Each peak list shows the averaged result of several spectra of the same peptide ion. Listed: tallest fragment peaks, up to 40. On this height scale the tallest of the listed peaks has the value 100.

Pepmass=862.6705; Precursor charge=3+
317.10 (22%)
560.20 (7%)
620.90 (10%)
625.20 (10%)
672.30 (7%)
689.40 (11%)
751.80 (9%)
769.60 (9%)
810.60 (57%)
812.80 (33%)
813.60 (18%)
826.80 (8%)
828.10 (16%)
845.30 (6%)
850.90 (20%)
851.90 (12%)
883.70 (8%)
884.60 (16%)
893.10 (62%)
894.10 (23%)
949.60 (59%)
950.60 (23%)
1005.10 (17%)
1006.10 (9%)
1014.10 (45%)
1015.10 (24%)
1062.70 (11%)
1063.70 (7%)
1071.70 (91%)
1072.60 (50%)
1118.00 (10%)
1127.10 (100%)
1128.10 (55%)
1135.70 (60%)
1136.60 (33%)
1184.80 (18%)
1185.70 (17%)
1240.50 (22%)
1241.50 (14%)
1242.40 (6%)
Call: C[+57.0215]GVQDEIC[+57.0215]SC[+57.0215]HPTC[+57.0215]SGLGTC[+57.0215]C[+57.0215]K
Confidence: probable, 90%
Mods: carbamidomethylation on C1, carbamidomethylation on C8, carbamidomethylation on C10, carbamidomethylation on C14, carbamidomethylation on C20 and carbamidomethylation on C21
Monoisotopic mass: 2584.9896 Da
Order not fixed by the main ion series: C1-G2, C10-H11, P12-L17, G18-K22
Assignments: {"625.20": "y5", "1240.50": "y11", "620.90": "y11++", "769.60": "y13++", "812.80": "y14++", "893.10": "y15++", "949.60": "y16++", "1014.10": "y17++", "1071.70": "y18++", "1135.70": "y19++", "1184.80": "y20++", "317.10": "b3", "560.20": "b5", "1005.10": "y17-H2O++", "672.30": "b6-NH3", "689.40": "y12++ or b6", "1241.50": "y11 iso1"}

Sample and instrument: The sample comes from Rattus norvegicus. Fragmented by CID. Fragment tolerance: 0.5 m/z.